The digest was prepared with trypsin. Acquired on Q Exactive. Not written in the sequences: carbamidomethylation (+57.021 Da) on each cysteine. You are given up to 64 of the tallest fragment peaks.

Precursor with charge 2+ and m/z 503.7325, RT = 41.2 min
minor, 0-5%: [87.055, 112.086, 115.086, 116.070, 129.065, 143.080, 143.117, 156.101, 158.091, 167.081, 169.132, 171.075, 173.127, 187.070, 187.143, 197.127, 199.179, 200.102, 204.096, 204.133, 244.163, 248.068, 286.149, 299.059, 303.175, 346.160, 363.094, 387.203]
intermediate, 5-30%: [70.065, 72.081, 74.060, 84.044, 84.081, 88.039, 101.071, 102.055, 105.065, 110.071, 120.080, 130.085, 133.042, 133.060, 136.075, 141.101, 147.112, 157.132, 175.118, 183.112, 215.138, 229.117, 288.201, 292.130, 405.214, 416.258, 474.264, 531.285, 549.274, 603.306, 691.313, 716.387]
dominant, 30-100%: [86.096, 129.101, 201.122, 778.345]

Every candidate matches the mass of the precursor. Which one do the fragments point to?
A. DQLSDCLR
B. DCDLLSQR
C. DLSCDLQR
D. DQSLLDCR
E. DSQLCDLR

Answer: C, DLSCDLQR. The number of matched b and y ions is 2 for A, 2 for B, 8 for C, 1 for D and 2 for E.

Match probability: 99%
Fragment matches:
- 175.118: y1
- 303.175: y2
- 416.258: y3
- 531.285: y4
- 691.313: y5
- 346.160: y5(2+)
- 778.345: y6
- 229.117: b2
- 158.091: y1-NH3
- 286.149: y2-NH3
- 88.039: a1
- 201.122: a2
- 248.068: internal-SC
- 363.094: internal-SCD
- 84.044: immonium Q-NH3
- 86.096: immonium L/I
- 101.071: immonium Q
- 112.086: immonium R-NH3
- 133.042: immonium C(cam)